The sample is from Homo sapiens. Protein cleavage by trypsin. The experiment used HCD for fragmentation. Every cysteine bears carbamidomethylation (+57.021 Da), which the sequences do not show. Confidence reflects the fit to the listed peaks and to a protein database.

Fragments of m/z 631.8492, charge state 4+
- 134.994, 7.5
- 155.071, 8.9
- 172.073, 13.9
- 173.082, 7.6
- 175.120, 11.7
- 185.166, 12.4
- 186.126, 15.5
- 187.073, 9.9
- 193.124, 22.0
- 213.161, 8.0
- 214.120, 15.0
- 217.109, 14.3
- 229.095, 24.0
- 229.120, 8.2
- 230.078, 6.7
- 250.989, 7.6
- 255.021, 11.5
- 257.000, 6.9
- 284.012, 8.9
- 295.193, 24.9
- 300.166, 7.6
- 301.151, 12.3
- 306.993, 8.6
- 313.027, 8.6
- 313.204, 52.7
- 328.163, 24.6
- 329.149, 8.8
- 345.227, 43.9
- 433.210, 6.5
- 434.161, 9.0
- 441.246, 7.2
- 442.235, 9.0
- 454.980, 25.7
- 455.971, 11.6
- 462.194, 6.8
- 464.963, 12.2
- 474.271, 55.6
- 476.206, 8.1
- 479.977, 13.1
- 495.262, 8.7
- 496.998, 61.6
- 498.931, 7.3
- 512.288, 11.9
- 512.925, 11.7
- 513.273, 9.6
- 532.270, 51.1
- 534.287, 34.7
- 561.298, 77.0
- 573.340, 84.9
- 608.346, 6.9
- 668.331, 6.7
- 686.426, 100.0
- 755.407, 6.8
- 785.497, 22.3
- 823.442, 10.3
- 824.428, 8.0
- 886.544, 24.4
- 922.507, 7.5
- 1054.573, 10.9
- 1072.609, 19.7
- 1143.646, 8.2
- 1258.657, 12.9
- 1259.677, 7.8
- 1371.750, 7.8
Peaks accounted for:
mz,ion
175.120,y1 +R
345.227,y3 +GL
474.271,y4 +E
573.340,y5 +V
686.426,y6 +L
785.497,y7 +V
886.544,y8 +T
1072.609,y10 +GE
1143.646,y11 +A
1371.750,y13 +ID
172.073,b2 +NG
229.095,b3 +G
328.163,b4 +V
441.246,b5 +I
512.288,b6 +A
495.262,b6-NH3
608.346,b7-NH3
823.442,b9-H2O
824.428,b9-NH3
922.507,b10-H2O
300.166,a4
185.166,internal-VI-CO
186.126,internal-VN-CO
187.073,internal-DA
213.161,internal-VI
214.120,internal-VN
229.120,internal-ID
301.151,internal-SVN
442.235,internal-NVID
Top candidate: NGGVIALESVNVIDAGETVLVEGLR - 99%
PTMs: none | Calculated monoisotopic mass: 2523.3544 Da | Mass error: +5.2 ppm | Neutral mass: 2523.368 Da | Stretches of unproven order: N1-G2, L7-V12, I13-D14, G16-E17, G23-L24